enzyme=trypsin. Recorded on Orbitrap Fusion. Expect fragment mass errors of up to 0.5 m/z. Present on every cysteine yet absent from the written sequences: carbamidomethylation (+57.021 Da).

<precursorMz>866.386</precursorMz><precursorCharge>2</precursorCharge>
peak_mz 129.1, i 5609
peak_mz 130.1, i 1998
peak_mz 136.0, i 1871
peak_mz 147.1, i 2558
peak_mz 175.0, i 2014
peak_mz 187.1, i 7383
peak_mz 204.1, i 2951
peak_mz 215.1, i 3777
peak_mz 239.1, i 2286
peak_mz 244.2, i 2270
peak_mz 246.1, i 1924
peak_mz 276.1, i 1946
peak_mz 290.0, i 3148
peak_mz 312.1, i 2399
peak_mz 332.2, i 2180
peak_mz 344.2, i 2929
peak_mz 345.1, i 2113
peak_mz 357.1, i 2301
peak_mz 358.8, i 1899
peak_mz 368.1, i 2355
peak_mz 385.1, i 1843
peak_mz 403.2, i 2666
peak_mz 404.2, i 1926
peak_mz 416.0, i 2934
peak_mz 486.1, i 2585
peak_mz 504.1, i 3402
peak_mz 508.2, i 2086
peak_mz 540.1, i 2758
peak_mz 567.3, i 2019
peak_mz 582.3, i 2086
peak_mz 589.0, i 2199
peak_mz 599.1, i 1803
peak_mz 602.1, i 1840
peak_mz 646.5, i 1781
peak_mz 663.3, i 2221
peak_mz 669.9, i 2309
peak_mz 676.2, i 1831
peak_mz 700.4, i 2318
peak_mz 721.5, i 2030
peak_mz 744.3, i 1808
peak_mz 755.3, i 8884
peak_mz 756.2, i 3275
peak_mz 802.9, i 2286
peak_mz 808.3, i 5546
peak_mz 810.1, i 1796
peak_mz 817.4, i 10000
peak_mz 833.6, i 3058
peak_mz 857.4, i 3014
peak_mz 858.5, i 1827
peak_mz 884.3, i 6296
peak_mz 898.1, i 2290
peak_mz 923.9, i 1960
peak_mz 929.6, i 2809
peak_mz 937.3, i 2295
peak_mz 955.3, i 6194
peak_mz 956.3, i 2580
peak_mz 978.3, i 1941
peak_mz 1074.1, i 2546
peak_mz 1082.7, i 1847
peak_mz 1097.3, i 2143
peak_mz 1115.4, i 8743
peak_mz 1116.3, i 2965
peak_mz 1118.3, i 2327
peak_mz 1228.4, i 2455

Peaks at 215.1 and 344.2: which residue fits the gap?
Taking the difference yields 129.1, in agreement with glutamate (E), residue mass 129.0.

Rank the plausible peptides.
TLECLCAEGSATYTR 99%

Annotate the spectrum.
136.0: imm Y
175.0: y1
187.1: a2
215.1: b2
276.1: y2
344.2: b3
486.1: b4-H2O
504.1: b4
540.1: y4
755.3: y7
756.2: y7 isotope
857.4: precursor-H2O^2+
884.3: y8
937.3: y9-H2O
955.3: y9
956.3: y9 isotope
1115.4: y10
1116.3: y10 isotope
1228.4: y11

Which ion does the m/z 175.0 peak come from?
Assignment for m/z 175.0: y1, i.e. the last residue (R), charge 1+.

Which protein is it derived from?
LD34181p (SA1, Q9VM62, Drosophila melanogaster), residues 668 to 682.